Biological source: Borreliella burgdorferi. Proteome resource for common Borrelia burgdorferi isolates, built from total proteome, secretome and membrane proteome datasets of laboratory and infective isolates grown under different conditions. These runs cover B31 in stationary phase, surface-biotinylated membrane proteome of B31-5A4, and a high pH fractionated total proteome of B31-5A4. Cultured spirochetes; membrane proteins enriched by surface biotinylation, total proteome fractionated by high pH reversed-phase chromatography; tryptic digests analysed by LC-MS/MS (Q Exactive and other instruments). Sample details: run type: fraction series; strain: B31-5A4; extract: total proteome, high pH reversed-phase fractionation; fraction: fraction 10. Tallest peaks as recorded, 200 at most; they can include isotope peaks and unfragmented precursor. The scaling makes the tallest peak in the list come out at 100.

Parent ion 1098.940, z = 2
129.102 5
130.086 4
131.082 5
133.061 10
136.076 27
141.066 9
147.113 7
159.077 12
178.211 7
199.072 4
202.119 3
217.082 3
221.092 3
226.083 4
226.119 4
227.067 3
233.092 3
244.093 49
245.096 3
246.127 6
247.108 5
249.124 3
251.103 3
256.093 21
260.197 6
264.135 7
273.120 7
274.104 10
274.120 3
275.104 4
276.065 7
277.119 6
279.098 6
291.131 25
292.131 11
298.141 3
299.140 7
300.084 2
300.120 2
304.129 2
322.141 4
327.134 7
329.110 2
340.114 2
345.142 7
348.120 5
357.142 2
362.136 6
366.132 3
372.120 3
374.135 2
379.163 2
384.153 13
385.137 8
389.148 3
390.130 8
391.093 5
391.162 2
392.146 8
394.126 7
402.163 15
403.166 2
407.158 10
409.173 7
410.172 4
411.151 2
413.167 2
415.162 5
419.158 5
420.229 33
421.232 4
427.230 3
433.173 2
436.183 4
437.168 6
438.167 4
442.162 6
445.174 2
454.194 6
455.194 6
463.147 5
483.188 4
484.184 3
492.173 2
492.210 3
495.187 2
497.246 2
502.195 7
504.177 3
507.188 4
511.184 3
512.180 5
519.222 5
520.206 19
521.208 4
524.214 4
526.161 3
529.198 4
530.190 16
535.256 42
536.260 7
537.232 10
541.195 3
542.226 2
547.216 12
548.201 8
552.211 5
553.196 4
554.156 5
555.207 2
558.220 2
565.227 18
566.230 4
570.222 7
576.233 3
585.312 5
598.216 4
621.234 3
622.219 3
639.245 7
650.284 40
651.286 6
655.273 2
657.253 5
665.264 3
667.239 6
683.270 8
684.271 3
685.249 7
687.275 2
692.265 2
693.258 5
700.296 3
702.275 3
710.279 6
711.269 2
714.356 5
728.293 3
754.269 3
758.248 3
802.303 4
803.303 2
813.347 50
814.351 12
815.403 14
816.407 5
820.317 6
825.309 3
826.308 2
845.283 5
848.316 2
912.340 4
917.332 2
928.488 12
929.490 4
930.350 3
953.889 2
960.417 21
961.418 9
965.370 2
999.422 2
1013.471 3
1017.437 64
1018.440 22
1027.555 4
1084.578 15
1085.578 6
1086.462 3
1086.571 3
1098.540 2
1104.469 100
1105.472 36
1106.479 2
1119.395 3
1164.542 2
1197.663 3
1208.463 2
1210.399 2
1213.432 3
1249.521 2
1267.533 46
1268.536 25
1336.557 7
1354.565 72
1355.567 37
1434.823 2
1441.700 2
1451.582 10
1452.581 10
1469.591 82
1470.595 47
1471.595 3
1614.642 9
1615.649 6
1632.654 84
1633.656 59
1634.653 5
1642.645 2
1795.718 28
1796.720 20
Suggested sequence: GTDQYYDSYSGFYDDC(+57.02)IK 0.99
Molecular formula: C97H129N21O36S; Bonds covered: 16 of 17; Order taken from the database: G1-T2
Peak assignments:
- y(1)-H2O, 129.102
- y(1)-NH3, 130.086
- a(2), 131.082
- Imm-Y, 136.076
- b(2)-H2O, 141.066
- y(1), 147.113
- b(2), 159.077
- internal TD-H2O, 199.072
- internal TD, 217.082
- internal SY-H2O, 233.092
- internal DQ, 244.093
- internal DQ isotope, 245.096
- internal C(+57.02)I-CO, 246.127
- internal SY, 251.103
- b(3)-H2O, 256.093
- y(2), 260.197
- internal QY-CO, 264.135
- b(3), 274.104
- internal C(+57.02)I, 274.120
- b(3) isotope, 275.104
- internal DC(+57.02), 276.065
- internal YD, 279.098
- internal QY, 292.131
- internal YY-CO, 299.140
- internal YY, 327.134
- internal TDQ, 345.142
- internal YDS-H2O, 348.120
- internal YDS, 366.132
- b(4)-H2O, 384.153
- b(4)-NH3, 385.137
- internal DC(+57.02)I, 389.148
- internal DDC(+57.02), 391.093
- internal YDD, 394.126
- b(4), 402.163
- b(4) isotope, 403.166
- internal DQY, 407.158
- y(3), 420.229
- y(3) isotope, 421.232
- internal YYD, 442.162
- internal QYY, 455.194
- internal GFYD, 483.188
- internal GFYD isotope, 484.184
- internal DDC(+57.02)I, 504.177
- internal YYDS, 529.198
- y(4), 535.256
- y(4) isotope, 536.260
- a(5), 537.232
- internal FYDD, 541.195
- b(5)-H2O, 547.216
- b(5)-NH3, 548.201
- internal YDDC(+57.02), 554.156
- b(5), 565.227
- b(5) isotope, 566.230
- internal DQYY, 570.222
- y(5), 650.284
- y(5) isotope, 651.286
- a(6), 700.296
- b(6)-H2O, 710.279
- b(6)-NH3, 711.269
- b(6), 728.293
- y(6), 813.347
- y(6) isotope, 814.351
- b(7)-H2O, 825.309
- b(7)-H2O isotope, 826.308
- b(8)-H2O, 912.340
- b(8), 930.350
- y(7), 960.417
- y(7) isotope, 961.418
- y(8)-H2O, 999.422
- y(8), 1017.437
- y(8) isotope, 1018.440
- y(9)-H2O, 1086.462
- y(9), 1104.469
- y(9) isotope, 1105.472
- y(9) 2nd isotope, 1106.479
- y(10)-H2O, 1249.521
- y(10), 1267.533
- y(10) isotope, 1268.536
- y(11)-H2O, 1336.557
- y(11), 1354.565
- y(11) isotope, 1355.567
- y(12)-H2O, 1451.582
- y(12)-H2O isotope, 1452.581
- y(12), 1469.591
- y(12) isotope, 1470.595
- y(12) 2nd isotope, 1471.595
- y(13)-H2O, 1614.642
- y(13)-H2O isotope, 1615.649
- y(13), 1632.654
- y(13) isotope, 1633.656
- y(13) 2nd isotope, 1634.653
- y(14), 1795.718
- y(14) isotope, 1796.720